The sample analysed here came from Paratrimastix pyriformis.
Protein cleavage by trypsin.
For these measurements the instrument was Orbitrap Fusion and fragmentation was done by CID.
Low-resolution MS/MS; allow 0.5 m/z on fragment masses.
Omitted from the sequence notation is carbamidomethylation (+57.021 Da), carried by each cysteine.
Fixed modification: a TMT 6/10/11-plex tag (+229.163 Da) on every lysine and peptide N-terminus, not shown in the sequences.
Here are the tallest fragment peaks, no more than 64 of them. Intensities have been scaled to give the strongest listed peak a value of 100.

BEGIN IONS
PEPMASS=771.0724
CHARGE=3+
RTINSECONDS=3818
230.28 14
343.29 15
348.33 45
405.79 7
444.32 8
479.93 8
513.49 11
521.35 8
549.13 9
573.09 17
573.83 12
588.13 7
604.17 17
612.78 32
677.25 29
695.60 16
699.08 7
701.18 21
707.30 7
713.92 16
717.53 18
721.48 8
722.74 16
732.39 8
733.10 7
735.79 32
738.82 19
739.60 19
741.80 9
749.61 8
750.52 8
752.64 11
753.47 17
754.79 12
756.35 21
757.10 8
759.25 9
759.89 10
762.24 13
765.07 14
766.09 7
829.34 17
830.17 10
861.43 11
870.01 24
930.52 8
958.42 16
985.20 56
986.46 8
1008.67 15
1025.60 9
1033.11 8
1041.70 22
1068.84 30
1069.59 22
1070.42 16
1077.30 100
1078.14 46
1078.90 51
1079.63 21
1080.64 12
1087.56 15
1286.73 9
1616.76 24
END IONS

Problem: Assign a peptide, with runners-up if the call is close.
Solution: LTEQQEEQASQDYKR
Estimated confidence: 99%

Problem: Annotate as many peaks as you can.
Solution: 343.29: b1 | 348.33: y3 2+ | 405.79: y4 2+ | 444.32: b2 | 513.49: y6 2+ | 549.13: y7 2+ | 573.09: b3 | 612.78: y8 2+ | 677.25: y9 2+ or y3-H2O | 701.18: b4 | 741.80: y10 2+ | 765.07: p-H2O 3+ | 829.34: b5 | 830.17: b5 M+1 | 870.01: y12 2+ | 930.52: a6 | 958.42: b6 | 985.20: y14 2+ | 1025.60: y6 | 1068.84: b14 2+ | 1087.56: b7 | 1286.73: b9 | 1616.76: b12

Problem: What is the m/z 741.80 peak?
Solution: mz=741.80; ion=y10 2+; description=the last 10 residues (EEQASQDYKR), charge 2+

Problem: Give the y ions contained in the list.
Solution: y3, y4, y6, y7, y8, y10, y12 and y14.